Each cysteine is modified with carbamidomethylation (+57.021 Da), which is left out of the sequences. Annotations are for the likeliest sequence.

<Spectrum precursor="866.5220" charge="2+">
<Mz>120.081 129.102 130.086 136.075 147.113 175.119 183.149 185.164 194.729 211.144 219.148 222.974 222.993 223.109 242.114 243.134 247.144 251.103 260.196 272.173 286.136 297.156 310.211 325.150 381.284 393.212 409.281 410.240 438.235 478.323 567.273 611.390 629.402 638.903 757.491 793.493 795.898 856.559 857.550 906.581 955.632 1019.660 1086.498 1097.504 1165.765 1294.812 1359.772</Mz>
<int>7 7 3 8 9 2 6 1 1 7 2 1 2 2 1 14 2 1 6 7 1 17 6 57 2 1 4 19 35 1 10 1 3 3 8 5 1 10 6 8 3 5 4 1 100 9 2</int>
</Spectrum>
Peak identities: y(10) (1165.765) | b(3) (325.150) | b(4) (438.235) | a(4) (410.240) | a(3) (297.156) | int. LE (243.134) | y(7) (856.559) | b(5) (567.273) | y(1) (147.113) | y(11) (1294.812) | y(6) (757.491) | y(1)-H2O (129.102) | int. PL (211.144) | y(2) (260.196) | int. PLV (310.211) | int. PL-CO (183.149) | int. PLVV (409.281) | y(8) (955.632) | y(11)-H2O²⁺ (638.903) | y(1)-NH3 (130.086) | y(5) (629.402) | b(12) (1359.772) | y(8)²⁺ (478.323)
Proposed peptide: [-17.0265]-QNVLEPLVVKQQIIK (0.99)
Explained intensity: 82%
Bond coverage: 10 of 14

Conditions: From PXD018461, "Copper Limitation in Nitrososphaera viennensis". The specimen is from Nitrososphaera viennensis EN76. Enzyme: trypsin. The spectra were recorded on Q Exactive Plus. Fragment m/z values are singly charged equivalents where a charge could be assigned, and as recorded otherwise.